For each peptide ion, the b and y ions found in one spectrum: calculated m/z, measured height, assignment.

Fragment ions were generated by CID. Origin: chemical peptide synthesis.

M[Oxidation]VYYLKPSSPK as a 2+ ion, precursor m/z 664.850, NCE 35
244.166 <127> y2
247.111 <165> b2
258.145 <1> y5^2
322.192 <2> y6^2
331.198 <39> y3
378.734 <5> y7^2
410.174 <566> b3
418.230 <23> y4
456.238 <5> b7^2
460.266 <52> y8^2
515.282 <918> y5
541.798 <753> y9^2
543.270 <15> b9^2
573.238 <211> b4
591.332 <56> y10^2
591.797 <56> b10^2
643.377 <641> y6
686.322 <273> b5
756.461 <636> y7
814.417 <38> b6
911.470 <14> b7
919.525 <907> y8
998.502 <22> b8
1082.588 <999> y9
1085.534 <158> b9
1181.656 <47> y10
1182.586 <16> b10

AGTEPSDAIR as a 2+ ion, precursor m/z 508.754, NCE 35
175.119 <29> y1
230.114 <40> b3
288.203 <26> y2
329.680 <56> y6^2
359.156 <257> b4
359.240 <257> y3
394.201 <15> y7^2
444.725 <98> y8^2
456.209 <7> b5
473.235 <27> y9^2
474.267 <12> y4
543.241 <4> b6
561.299 <21> y5
658.268 <999> b7
658.352 <999> y6
729.305 <7> b8
787.394 <64> y7
842.389 <32> b9
888.442 <21> y8
945.464 <2> y9

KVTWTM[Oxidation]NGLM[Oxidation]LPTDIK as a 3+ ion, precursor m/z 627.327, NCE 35
228.171 <19> b2
258.152 <2> b4^2
260.197 <799> y2
287.166 <29> y5^2
329.218 <100> b3
343.708 <58> y6^2
375.224 <368> y3
382.194 <29> b6^2
417.225 <170> y7^2
439.215 <30> b7^2
467.726 <184> b8^2
473.768 <60> y8^2
476.271 <37> y4
502.278 <176> y9^2
515.298 <352> b4
524.268 <257> b9^2
559.300 <130> y10^2
573.324 <681> y5
597.786 <370> b10^2
616.345 <226> b5
632.817 <8> y11^2
654.328 <260> b11^2
683.341 <187> y12^2
686.408 <382> y6
702.854 <32> b12^2
753.378 <57> b13^2
763.381 <55> b6
776.381 <120> y13^2
810.892 <356> b14^2
826.905 <98> y14^2
833.444 <999> y7
867.434 <210> b15^2
876.439 <33> y15^2
877.424 <51> b7
934.445 <103> b8
946.528 <55> y8
1003.549 <42> y9
1047.529 <80> b9
1117.592 <20> y10
1194.565 <27> b10
1307.649 <31> b11
1365.675 <4> y12

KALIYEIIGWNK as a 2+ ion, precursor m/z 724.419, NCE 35
261.156 <97> y2
313.223 <82> b3
416.252 <2> b7^2
426.307 <222> b4
430.237 <11> y7^2
447.235 <77> y3
501.305 <4> b9^2
504.257 <404> y4
511.769 <5> y8^2
568.311 <3> y9^2
589.371 <137> b5
594.345 <5> b10^2
617.341 <270> y5
651.366 <18> b11^2
660.372 <8> y11^2
718.413 <25> b6
730.425 <90> y6
831.497 <228> b7
859.467 <311> y7
944.582 <350> b8
1001.603 <125> b9
1022.531 <999> y8
1135.615 <338> y9
1187.682 <204> b10
1248.699 <322> y10
1301.725 <80> b11
1319.736 <320> y11

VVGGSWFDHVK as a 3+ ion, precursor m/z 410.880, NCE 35
123.594 <1> y2^2
147.113 <10> y1
192.124 <7> y3^2
199.144 <420> b2
246.181 <14> y2
249.637 <2> y4^2
256.166 <9> b3
313.187 <3> b4
323.171 <18> y5^2
383.240 <25> y3
400.219 <3> b5
416.211 <14> y6^2
488.238 <26> y8^2
493.230 <6> b9^2
498.267 <40> y4
516.749 <999> y9^2
542.764 <7> b10^2
566.283 <367> y10^2
586.298 <7> b6
645.336 <39> y5
733.367 <1> b7
831.415 <7> y6
848.394 <2> b8
918.447 <1> y7
975.468 <1> y8
985.453 <3> b9
1032.490 <1> y9

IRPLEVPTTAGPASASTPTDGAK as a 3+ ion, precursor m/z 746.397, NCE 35
218.150 <1> y2
246.127 <5> y5^2
270.192 <24> b2
275.171 <19> y3
305.190 <1> b5^2
345.177 <3> y7^2
367.245 <2> b3
388.693 <6> y8^2
390.198 <9> y4
403.250 <15> b7^2
424.211 <4> y9^2
453.774 <8> b8^2
480.329 <9> b4
491.246 <11> y5
504.298 <40> b9^2
539.816 <121> b10^2
551.772 <675> y12^2
568.327 <346> b11^2
580.283 <278> y13^2
588.299 <380> y6
609.372 <78> b5
615.802 <56> y14^2
616.854 <82> b12^2
652.372 <404> b13^2
666.326 <68> y15^2
689.346 <334> y7
695.888 <676> b14^2
708.440 <238> b6
716.849 <9> y16^2
731.407 <999> b15^2
765.376 <303> y17^2
774.923 <420> b16^2
776.378 <799> y8
805.493 <6> b7
814.910 <53> y18^2
825.446 <507> b17^2
847.416 <400> y9
906.541 <66> b8
924.497 <39> b19^2
934.448 <303> y10
982.010 <80> b20^2
984.500 <106> y21^2
1005.485 <53> y11
1007.588 <53> b9
1010.521 <8> b21^2
1046.039 <161> b22^2
1078.625 <212> b10
1102.537 <284> y12
1135.647 <369> b11
1159.559 <186> y13
1230.596 <39> y14
1232.700 <6> b12
1303.737 <8> b13
1331.644 <7> y15
1390.769 <1> b14
1432.691 <1> y16
1461.806 <2> b15
1529.744 <2> y17
1757.855 <2> y19

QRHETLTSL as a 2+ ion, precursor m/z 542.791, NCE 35
219.134 <30> y2
276.138 <1> b4^2
285.167 <17> b2
320.182 <25> y3
326.662 <8> b5^2
383.204 <24> b6^2
400.711 <1> y7^2
422.226 <12> b3
433.728 <111> b7^2
477.244 <73> b8^2
478.762 <4> y8^2
534.313 <999> y5
551.268 <13> b4
652.316 <17> b5
663.356 <4> y6
765.400 <62> b6
800.415 <21> y7
866.448 <31> b7
953.480 <2> b8
956.516 <1> y8

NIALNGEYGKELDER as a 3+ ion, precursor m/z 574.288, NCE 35
175.119 <4> y1
228.134 <58> b2
299.171 <22> b3
304.162 <35> y2
331.161 <2> y5^2
395.209 <3> y6^2
412.255 <8> b4
419.188 <5> y3
423.719 <2> y7^2
505.251 <5> y8^2
526.298 <5> b5
532.273 <4> y4
569.772 <1> y9^2
583.320 <1> b6
595.296 <4> b11^2
598.283 <14> y10^2
651.838 <3> b12^2
655.305 <30> y11^2
661.315 <3> y5
709.352 <38> b13^2
711.847 <130> y12^2
712.362 <130> b7
747.365 <999> y13^2
773.873 <2> b14^2
789.410 <1> y6
803.907 <6> y14^2
846.432 <1> y7
875.426 <1> b8
932.447 <2> b9
1060.542 <1> b10
1138.537 <1> y9
1189.585 <1> b11

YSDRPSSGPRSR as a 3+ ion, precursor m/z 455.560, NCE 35
175.119 <89> y1
209.630 <14> y3^2
251.103 <153> b2
258.156 <16> y4^2
262.151 <52> y2
286.667 <17> y5^2
310.145 <25> b5^2
353.661 <6> b6^2
366.130 <123> b3
373.699 <34> y7^2
397.177 <63> b7^2
418.252 <35> y3
422.225 <182> y8^2
474.215 <81> b9^2
500.276 <999> y9^2
552.265 <40> b10^2
557.789 <977> y10^2
572.326 <56> y5
595.781 <82> b11^2
601.305 <519> y11^2
659.358 <3> y6
843.443 <10> y8

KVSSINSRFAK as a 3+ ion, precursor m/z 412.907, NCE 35
147.113 <22> y1
158.105 <1> b3^2
183.113 <67> y3^2
218.150 <5> y2
228.171 <10> b2
258.163 <2> b5^2
261.163 <1> y4^2
304.679 <4> y5^2
315.184 <2> b6^2
315.203 <2> b3
358.701 <2> b7^2
361.701 <20> y6^2
365.218 <9> y3
418.243 <16> y7^2
436.751 <7> b8^2
461.759 <30> y8^2
505.275 <904> y9^2
510.285 <16> b9^2
515.319 <9> b5
521.319 <5> y4
545.804 <74> b10^2
554.809 <999> y10^2
608.352 <15> y5
629.362 <1> b6
716.394 <1> b7
722.394 <24> y6
835.478 <3> y7
872.495 <1> b8
922.510 <4> y8
1009.543 <1> y9
1019.563 <1> b9

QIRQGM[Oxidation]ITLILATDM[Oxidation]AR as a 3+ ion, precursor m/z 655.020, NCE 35
197.099 <8> y3^2
242.150 <17> b2
246.156 <42> y2
292.169 <7> b5^2
305.137 <2> y5^2
365.687 <10> b6^2
393.191 <61> y3
397.197 <36> y7^2
398.251 <24> b3
422.229 <20> b7^2
453.739 <32> y8^2
472.753 <100> b8^2
508.218 <401> y4
510.281 <39> y9^2
526.310 <88> b4
529.295 <417> b9^2
583.331 <47> b5
585.837 <609> b10^2
609.266 <620> y5
617.347 <46> y11^2
642.379 <999> b11^2
677.897 <592> b12^2
680.303 <637> y6
719.376 <218> y13^2
728.421 <459> b13^2
730.366 <32> b6
783.405 <30> y14^2
785.935 <130> b14^2
793.387 <310> y7
843.451 <43> b7
859.452 <334> b15^2
861.456 <63> y15^2
894.971 <245> b16^2
906.471 <124> y8
917.997 <15> y16^2
944.498 <28> b8
1019.555 <29> y9
1057.582 <51> b9
1120.603 <6> y10
1170.666 <36> b10
1233.687 <1> y11
1283.750 <6> b11
1354.787 <2> b12
1380.723 <1> y12

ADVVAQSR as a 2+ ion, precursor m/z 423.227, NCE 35
175.119 <127> y1
187.071 <124> b2
231.127 <9> y4^2
262.151 <130> y2
286.140 <409> b3
330.195 <454> y6^2
385.208 <568> b4
390.210 <336> y3
456.245 <239> b5
461.247 <999> y4
560.315 <823> y5
584.304 <122> b6
659.383 <248> y6
671.336 <66> b7